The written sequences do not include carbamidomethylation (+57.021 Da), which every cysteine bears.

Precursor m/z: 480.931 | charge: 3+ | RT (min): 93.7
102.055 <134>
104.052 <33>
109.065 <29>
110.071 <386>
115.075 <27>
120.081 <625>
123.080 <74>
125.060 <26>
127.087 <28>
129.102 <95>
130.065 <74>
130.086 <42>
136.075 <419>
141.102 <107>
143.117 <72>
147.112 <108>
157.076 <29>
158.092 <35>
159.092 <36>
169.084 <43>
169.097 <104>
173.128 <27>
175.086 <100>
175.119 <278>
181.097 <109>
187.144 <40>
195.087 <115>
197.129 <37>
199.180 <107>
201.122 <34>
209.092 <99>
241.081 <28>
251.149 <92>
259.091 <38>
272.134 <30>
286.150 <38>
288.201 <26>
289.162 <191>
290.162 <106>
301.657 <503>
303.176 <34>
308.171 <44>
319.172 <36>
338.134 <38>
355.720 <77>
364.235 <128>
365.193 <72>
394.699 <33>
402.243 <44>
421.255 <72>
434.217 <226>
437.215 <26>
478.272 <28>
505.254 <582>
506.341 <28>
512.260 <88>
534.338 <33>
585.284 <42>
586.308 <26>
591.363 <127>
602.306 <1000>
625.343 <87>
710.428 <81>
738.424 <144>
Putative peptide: ILHGLGFTPAMQR
Est. probability: 99%
Molecular formula: C65H105N19O16S; Share of listed intensity explained: 65%; Bond coverage: 10 of 12; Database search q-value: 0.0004; Source protein: ATP-binding cassette sub-family F member 2 (Abcf2, Q99LE6); Protein's organism: Mus musculus; Precursor neutral mass: 1439.771 Da; Residues the ladder does not order: I1-H3
Assignments:
175.119 → y1
303.176 → y2
434.217 → y3
505.254 → y4
602.306 → y5
301.657 → y5++
364.235 → b3
421.255 → b4
534.338 → b5
591.363 → b6
738.424 → b7
158.092 → y1-NH3
286.150 → y2-NH3
585.284 → y5-NH3
199.180 → a2
506.341 → a5
141.102 → int(PA-CO)
169.097 → int(PA)
195.087 → int(HG)
251.149 → int(LH)
308.171 → int(LHG)
365.193 → int(HGLG)
104.052 → imm(M)
110.071 → imm(H)
120.081 → imm(F)

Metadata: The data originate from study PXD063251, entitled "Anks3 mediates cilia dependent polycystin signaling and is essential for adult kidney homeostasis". The specimen is from Mus musculus. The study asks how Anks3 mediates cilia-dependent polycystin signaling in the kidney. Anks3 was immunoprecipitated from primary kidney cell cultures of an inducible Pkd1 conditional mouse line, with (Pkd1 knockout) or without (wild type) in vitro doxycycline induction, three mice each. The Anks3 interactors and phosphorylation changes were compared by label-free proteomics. Sample details: strain: Pkd1 flox/flox; Pax8rtTA; TetOCre; material: primary kidney cell culture; extract: anti-Anks3 immunoprecipitate, 75 kDa gel band. Enzyme used for proteolysis: trypsin. Mass spectrometer used: Q Exactive Plus.